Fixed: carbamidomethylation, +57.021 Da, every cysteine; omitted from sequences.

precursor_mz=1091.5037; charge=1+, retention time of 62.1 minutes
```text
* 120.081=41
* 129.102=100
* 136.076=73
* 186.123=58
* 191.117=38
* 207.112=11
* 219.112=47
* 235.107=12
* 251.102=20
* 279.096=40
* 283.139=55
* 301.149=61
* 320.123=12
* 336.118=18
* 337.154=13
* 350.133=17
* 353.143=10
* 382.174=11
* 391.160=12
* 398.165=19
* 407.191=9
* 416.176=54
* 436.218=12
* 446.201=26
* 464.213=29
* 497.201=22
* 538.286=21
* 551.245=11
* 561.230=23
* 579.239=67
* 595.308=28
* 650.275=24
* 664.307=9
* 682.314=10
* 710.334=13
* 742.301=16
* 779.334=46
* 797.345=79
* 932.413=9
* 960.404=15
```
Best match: FAYDGKDYL - 99%
Elemental formula: C52H70N10O16
Monoisotopic mass: 1090.4971 Da
Share of listed intensity explained: 55%
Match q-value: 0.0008
Protein match: HLA class I histocompatibility antigen, alpha chain E (HLA-E, P13747)
Protein positions: 137-145
Fragment assignments:
```text
* 120.081=41 imm F
* 129.102=100 ?
* 136.076=73 imm Y
* 186.123=58 ?
* 191.117=38 a2
* 207.112=11 ?
* 219.112=47 b2
* 235.107=12 ?
* 251.102=20 ?
* 279.096=40 ?
* 283.139=55 ?
* 301.149=61 internal DGK
* 320.123=12 ?
* 336.118=18 internal YDG
* 337.154=13 ?
* 350.133=17 internal AYD
* 353.143=10 ?
* 382.174=11 b3
* 391.160=12 ?
* 398.165=19 ?
* 407.191=9 internal KDY
* 416.176=54 internal DGKD
* 436.218=12 ?
* 446.201=26 ?
* 464.213=29 internal YDGK
* 497.201=22 b4
* 538.286=21 y4
* 551.245=11 ?
* 561.230=23 ?
* 579.239=67 ?
* 595.308=28 y5
* 650.275=24 ?
* 664.307=9 b6-18
* 682.314=10 b6
* 710.334=13 y6
* 742.301=16 ?
* 779.334=46 b7-18
* 797.345=79 b7
* 932.413=9 a8
* 960.404=15 b8
```

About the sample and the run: The sample: organism: Homo sapiens infected with Mycobacterium bovis BCG; strain: THP-1; material: macrophage-like cells (PMA-differentiated); treatment: infection with BCG-GFP; extract: HLA class I-bound peptides (W6/32 immunoprecipitation); fraction: pooled even HPLC fractions. Digestion: none; peptides measured without protease treatment. The data come from Orbitrap Fusion Lumos.